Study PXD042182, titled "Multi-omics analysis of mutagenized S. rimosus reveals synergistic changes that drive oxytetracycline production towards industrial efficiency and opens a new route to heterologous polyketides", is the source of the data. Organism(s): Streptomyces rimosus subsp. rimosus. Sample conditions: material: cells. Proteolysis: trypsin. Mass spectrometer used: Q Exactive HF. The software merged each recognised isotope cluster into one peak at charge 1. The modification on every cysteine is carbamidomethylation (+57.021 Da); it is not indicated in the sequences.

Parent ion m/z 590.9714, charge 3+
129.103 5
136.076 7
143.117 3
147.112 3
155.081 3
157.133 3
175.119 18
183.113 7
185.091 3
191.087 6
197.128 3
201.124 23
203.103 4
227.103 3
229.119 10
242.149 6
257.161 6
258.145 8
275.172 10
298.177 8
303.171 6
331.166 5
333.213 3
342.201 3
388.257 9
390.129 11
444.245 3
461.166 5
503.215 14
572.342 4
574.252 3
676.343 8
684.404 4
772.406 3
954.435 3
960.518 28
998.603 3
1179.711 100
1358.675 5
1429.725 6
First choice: DLLASSSHPVFDIVDR, high, 90%
Modified residues: none | Formula: C78H123N21O26 | Protein: asparagine synthase (glutamine-hydrolyzing) (asnO5, A0ABY3ZD70) | Position in protein: 557-572 | Measured neutral mass: 1769.892 Da
Fragment annotation: 175.119 = y1, 201.124 = a2, 229.119 = b2, 342.201 = b3, 960.518 = y8, 1358.675 = y12, 1429.725 = y13